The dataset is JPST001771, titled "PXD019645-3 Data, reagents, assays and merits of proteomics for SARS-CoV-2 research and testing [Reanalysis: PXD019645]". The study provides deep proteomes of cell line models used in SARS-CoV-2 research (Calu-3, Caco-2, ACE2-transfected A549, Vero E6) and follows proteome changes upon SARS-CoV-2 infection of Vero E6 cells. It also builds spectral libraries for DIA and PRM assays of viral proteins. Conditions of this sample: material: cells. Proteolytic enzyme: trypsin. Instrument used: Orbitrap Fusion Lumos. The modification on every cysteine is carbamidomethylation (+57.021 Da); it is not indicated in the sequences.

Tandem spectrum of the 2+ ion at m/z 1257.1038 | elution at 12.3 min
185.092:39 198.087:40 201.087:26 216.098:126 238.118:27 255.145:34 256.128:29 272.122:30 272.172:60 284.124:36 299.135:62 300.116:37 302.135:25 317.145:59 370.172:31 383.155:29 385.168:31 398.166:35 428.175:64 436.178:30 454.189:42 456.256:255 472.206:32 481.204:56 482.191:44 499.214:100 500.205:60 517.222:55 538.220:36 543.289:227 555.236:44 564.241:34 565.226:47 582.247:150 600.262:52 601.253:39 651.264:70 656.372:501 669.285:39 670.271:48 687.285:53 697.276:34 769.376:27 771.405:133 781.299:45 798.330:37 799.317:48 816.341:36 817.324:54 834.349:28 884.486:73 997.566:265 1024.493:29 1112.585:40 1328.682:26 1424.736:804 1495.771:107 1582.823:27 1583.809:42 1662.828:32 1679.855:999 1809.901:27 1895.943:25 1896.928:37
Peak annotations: 1679.855 y16; 1424.736 y13; 656.372 y6; 997.566 y9; 456.256 y4; 543.289 y5; 771.405 y7; 216.098 int. TN; 1495.771 y14; 499.214 b5-H2O; 884.486 y8; 428.175 int. PSQD; 299.135 int. TNT-H2O; 500.205 b5-NH3; 272.172 y2; 317.145 int. TNT; 517.222 b5; 817.324 b8-NH3; 687.285 b7-H2O; 600.262 b6-H2O; 198.087 int. TN-H2O; 1112.585 y10; 601.253 b6-NH3; 185.092 int. PS; 284.124 b3-H2O; 816.341 b8-H2O; 398.166 b4-H2O; 255.145 y2-NH3; 1662.828 y16-NH3; 272.122 int. SPS; 256.128 int. PSA; 834.349 b8; 238.118 int. PSA-H2O; 1582.823 y15; 201.087 b2; 302.135 b3; 1895.943 y18
First choice: EATNTTSEPSAPSQDLLDLSPSPR [very strong]
Modifications: none
Formula: C104H169N29O43
Error: +0.1 ppm
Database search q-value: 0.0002
Measured neutral mass: 2512.193 Da
Order not fixed by the main ion series: E1-A2, N4-T5, S7-E8, P12-Q14, P21-S22, P23-R24